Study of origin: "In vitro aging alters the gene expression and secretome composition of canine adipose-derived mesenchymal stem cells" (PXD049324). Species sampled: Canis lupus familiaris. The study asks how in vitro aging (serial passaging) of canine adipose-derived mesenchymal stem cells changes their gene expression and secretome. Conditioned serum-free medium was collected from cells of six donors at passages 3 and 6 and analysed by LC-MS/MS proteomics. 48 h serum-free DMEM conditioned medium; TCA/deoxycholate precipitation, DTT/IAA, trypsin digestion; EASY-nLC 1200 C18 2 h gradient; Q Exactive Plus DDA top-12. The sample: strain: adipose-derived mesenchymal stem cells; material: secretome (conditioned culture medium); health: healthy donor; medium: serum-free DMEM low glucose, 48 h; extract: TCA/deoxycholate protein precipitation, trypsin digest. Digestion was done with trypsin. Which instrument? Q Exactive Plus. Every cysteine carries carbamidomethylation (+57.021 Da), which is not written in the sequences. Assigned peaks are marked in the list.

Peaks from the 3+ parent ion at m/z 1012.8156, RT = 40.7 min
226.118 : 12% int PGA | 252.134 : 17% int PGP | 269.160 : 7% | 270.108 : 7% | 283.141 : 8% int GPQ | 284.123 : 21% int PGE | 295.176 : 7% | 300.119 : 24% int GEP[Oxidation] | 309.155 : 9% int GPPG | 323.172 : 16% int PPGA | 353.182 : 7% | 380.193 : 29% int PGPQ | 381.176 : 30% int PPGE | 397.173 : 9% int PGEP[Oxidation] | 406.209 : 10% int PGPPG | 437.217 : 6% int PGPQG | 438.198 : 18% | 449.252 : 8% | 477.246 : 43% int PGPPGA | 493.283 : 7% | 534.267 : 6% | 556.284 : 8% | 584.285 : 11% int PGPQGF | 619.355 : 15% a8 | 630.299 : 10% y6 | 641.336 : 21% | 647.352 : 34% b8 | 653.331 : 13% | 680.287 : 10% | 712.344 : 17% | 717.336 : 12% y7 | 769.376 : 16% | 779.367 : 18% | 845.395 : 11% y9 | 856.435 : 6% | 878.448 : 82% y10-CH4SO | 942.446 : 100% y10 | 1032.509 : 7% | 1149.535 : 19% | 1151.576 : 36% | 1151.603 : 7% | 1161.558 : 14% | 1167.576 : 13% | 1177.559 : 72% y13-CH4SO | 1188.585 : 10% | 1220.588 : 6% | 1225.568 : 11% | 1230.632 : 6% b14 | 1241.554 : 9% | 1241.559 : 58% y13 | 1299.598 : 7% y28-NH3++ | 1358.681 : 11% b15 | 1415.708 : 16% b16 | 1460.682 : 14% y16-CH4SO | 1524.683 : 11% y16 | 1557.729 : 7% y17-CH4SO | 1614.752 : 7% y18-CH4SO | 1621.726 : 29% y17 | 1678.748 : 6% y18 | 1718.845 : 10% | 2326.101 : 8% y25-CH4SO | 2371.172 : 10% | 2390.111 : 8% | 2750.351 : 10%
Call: GLPGPPGAPGPQGFQGPPGEP[Oxidation]GEPGASGPM[Oxidation]GPR
Estimated confidence: doubtful
Alternative assignments: n/a